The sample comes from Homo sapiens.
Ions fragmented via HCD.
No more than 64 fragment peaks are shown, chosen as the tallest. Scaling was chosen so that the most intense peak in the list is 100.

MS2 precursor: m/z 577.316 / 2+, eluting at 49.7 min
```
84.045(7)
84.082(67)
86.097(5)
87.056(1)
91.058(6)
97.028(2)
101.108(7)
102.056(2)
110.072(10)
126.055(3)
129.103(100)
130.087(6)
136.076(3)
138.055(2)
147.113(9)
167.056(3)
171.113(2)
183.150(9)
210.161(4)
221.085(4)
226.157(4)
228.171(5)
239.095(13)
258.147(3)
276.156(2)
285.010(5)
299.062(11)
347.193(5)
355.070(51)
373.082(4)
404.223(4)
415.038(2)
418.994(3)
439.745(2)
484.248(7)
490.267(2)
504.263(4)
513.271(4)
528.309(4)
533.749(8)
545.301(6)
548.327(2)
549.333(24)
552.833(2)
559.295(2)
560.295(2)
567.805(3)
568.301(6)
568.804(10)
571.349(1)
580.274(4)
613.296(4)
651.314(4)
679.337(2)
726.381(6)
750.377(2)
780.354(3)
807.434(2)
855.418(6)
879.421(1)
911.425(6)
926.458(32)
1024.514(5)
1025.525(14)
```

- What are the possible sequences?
  KVAEIEHAEK - 0.99

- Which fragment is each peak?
  147.113,y1
276.156,y2
347.193,y3
484.248,y4
613.296,y5
726.381,y6
855.418,y7
926.458,y8
1025.525,y9
513.271,y9++
228.171,b2
807.434,b7
404.223,b7++
439.745,b8++
504.263,b9++
129.103,y1-H2O
130.087,y1-NH3
258.147,y2-H2O
210.161,b2-H2O
101.108,a1
568.804,precursor-NH3++
84.045,imm. E-H2O
84.082,imm. K-NH3
86.097,imm. L/I
102.056,imm. E
110.072,imm. H

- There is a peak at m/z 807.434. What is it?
  At m/z 807.434 the ion is b7, which denotes the first 7 residues (KVAEIEH), charge 1+.

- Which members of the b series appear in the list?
  b2, b7, b8 and b9.

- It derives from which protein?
  T-complex protein 1 subunit beta (CCT2, P78371), residues 263 to 272.